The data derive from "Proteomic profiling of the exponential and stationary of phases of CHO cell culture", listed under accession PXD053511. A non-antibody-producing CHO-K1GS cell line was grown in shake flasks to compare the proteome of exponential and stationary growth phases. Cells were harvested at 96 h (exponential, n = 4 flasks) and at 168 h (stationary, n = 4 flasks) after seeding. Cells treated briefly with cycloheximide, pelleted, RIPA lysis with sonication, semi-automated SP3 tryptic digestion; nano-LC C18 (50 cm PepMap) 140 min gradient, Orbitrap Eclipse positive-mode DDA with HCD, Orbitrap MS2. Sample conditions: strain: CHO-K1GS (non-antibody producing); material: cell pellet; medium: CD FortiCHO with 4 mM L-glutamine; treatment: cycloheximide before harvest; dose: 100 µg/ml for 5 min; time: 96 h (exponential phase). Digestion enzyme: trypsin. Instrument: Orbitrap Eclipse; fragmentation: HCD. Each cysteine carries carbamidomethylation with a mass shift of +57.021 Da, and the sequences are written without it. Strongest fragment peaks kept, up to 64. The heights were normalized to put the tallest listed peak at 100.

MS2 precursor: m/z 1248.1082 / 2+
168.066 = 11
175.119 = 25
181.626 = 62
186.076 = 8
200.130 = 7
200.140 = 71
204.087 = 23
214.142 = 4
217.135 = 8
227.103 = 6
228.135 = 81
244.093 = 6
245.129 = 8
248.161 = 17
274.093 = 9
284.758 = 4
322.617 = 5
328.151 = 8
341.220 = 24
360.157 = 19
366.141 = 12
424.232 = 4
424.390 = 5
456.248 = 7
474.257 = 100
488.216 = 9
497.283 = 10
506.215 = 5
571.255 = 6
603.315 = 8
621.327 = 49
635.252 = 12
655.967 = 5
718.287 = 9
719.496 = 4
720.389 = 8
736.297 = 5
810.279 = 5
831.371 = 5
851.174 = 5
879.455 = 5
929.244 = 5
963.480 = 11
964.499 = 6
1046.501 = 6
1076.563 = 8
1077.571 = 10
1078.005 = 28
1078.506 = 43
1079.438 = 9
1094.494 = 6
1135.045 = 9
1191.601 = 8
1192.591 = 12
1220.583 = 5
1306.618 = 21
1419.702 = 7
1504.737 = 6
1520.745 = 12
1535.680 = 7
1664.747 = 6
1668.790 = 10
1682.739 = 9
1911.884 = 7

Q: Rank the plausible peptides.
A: NIIPFDQM[Oxidation]TIDDLNEVFPETK
Estimated probability: 0.99

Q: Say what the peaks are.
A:
ion	m/z
a2	200.140
internal PF-CO	217.135
internal PE	227.103
b2	228.135
internal DQ	244.093
internal PF	245.129
y2	248.161
internal PET	328.151
b3	341.220
internal PFD	360.157
y4-H2O	456.248
y4	474.257
internal PFDQ	488.216
y5-H2O	603.315
y5	621.327
internal PFDQM[Oxidation]	635.252
y6	720.389
internal PFDQM[Oxidation]T	736.297
y8	963.480
y9	1076.563
y9 M+1	1077.571
y18²⁺	1078.005
y18²⁺ M+1	1078.506
y10	1191.601
y11	1306.618
y12	1419.702
y13	1520.745

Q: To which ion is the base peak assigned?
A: m/z 474.257: y4, the last 4 residues (PETK), charge 1+.

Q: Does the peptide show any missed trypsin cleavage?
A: None.